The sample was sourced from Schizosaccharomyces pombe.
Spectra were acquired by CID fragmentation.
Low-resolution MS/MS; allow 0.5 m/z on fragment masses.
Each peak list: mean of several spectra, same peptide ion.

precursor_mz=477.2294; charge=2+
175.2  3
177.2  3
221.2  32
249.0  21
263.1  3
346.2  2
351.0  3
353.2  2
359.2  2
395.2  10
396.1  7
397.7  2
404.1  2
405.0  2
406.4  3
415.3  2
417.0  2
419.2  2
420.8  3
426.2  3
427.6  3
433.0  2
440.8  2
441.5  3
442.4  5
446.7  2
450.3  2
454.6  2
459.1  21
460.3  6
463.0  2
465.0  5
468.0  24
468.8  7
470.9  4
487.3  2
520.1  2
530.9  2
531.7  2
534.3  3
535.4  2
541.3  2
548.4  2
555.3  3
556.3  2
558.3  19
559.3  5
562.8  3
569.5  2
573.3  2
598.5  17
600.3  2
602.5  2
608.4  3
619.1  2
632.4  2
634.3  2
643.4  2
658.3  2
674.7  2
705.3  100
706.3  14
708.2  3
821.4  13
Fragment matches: y1 = 175.2; y3 = 395.2; y4 = 558.3; y5 = 705.3; y5++ = 353.2; b2 = 249.0; b4 = 559.3; a2 = 221.2; p-H2O++ = 468.0; y5 13C = 706.3
Call: TFFYGYR
ID confidence: 0.90
Mods: none; Molecular formula: C48H60N10O11; Calculated monoisotopic mass: 952.4443 Da; Matched intensity: 55%; Species: Schizosaccharomyces pombe; Residues the ladder does not order: T1-F2, G5-Y6